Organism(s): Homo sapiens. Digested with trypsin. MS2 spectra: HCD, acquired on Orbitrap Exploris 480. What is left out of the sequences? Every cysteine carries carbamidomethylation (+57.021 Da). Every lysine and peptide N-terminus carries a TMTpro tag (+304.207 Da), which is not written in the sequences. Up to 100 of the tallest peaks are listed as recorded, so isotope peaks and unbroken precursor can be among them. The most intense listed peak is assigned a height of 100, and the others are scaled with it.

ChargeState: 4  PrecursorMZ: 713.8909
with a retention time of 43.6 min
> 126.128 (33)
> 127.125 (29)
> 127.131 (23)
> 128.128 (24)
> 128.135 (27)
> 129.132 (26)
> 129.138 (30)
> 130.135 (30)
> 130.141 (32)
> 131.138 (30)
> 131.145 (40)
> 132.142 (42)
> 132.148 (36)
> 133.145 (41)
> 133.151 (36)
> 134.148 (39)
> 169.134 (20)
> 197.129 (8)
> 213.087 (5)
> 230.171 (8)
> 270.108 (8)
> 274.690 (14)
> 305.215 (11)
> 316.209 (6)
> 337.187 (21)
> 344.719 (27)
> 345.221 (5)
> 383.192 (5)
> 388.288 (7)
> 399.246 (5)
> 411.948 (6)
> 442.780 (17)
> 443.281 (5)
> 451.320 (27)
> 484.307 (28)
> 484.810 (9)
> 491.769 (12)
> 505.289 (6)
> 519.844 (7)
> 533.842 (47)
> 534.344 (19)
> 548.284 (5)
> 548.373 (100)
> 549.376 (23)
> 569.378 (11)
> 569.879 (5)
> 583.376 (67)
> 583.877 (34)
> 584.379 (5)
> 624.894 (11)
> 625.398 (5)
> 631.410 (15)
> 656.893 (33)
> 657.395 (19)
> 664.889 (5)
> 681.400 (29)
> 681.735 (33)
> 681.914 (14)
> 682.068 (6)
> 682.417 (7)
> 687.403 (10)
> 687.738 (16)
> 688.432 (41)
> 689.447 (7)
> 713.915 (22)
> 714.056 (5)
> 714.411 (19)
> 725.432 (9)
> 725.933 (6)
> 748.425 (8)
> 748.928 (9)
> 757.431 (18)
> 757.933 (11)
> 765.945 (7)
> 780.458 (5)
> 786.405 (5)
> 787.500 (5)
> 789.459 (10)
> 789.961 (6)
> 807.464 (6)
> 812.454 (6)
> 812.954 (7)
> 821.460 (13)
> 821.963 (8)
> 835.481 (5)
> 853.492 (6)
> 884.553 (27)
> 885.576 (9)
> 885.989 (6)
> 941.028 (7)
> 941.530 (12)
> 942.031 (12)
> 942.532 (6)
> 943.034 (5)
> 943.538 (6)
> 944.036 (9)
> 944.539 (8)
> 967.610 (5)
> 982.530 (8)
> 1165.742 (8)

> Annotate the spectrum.
126.128 = tag reporter | 127.125 = tag reporter | 127.131 = tag reporter | 128.128 = tag reporter | 128.135 = tag reporter | 129.132 = tag reporter | 129.138 = tag reporter | 130.135 = tag reporter | 130.141 = tag reporter | 131.138 = tag reporter | 131.145 = tag reporter | 132.142 = tag reporter | 132.148 = tag reporter | 133.145 = tag reporter | 133.151 = tag reporter | 134.148 = tag reporter | 169.134 = int(PV-CO) | 197.129 = int(PV) | 274.690 = y2++ | 305.215 = whole tag | 316.209 = y3-H3PO4++ | 344.719 = y4-H3PO4++ | 345.221 = y4-H3PO4++ isotope | 442.780 = y6-H3PO4++ | 443.281 = y6-H3PO4++ isotope | 451.320 = y1 | 484.307 = b3++ | 484.810 = b3++ isotope | 491.769 = y6++ | 533.842 = b4++ | 534.344 = b4++ isotope | 548.373 = y2 | 549.376 = y2 isotope | 583.376 = b5++ | 583.877 = b5++ isotope | 584.379 = b5++ 2nd isotope | 631.410 = y3-H3PO4 | 656.893 = b6++ | 657.395 = b6++ isotope | 688.432 = y4-H3PO4 | 748.425 = b8-H2O++ | 748.928 = b8-H2O++ isotope | 757.431 = b8++ | 757.933 = b8++ isotope | 786.405 = y4 | 787.500 = y5-H3PO4 | 812.454 = b9-H2O++ | 812.954 = b9-NH3++ | 821.460 = b9++ | 821.963 = b9++ isotope | 884.553 = y6-H3PO4 | 967.610 = b3 | 982.530 = y6 | 1165.742 = b5

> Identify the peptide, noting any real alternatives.
KTEVVM(ox)NSQQTPVGT(ph)PK
Assignment confidence: very strong, 99%
Next best: none